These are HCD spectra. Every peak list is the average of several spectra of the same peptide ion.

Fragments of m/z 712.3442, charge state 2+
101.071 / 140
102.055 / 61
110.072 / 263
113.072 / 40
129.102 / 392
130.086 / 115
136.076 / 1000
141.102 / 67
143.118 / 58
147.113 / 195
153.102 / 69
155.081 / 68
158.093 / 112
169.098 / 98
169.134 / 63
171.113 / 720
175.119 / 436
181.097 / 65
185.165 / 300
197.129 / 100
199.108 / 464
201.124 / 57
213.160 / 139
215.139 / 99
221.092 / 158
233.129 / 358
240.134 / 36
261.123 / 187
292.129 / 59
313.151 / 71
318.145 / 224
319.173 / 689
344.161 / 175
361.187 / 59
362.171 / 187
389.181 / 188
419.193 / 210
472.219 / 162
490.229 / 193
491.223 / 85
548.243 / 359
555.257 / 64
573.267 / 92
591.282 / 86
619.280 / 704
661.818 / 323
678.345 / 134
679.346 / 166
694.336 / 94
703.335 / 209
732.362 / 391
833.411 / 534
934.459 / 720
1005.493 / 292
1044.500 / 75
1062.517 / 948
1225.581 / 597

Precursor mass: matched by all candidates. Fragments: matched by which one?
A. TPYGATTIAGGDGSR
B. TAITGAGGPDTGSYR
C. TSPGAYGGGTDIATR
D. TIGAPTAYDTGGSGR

The answer is A.

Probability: 0.99
Annotated peaks: 175.119 is y1, 319.173 is y3, 491.223 is y5, 548.243 is y6, 619.280 is y7, 732.362 is y8, 833.411 is y9, 934.459 is y10, 1005.493 is y11, 1062.517 is y12, 1225.581 is y13, 661.818 is y14^2, 199.108 is b2, 362.171 is b3, 419.193 is b4, 490.229 is b5, 591.282 is b6, 158.093 is y1-NH3, 1044.500 is y12-H2O, 181.097 is b2-H2O, 344.161 is b3-H2O, 472.219 is b5-H2O, 573.267 is b6-H2O, 171.113 is a2, 703.335 is precursor-H2O^2, 197.129 is internal TI-H2O, 215.139 is internal TI, 221.092 is internal YG, 233.129 is internal PY-CO, 261.123 is internal PY, 292.129 is internal YGA, 318.145 is internal PYG, 389.181 is internal PYGA, 136.076 is imm. Y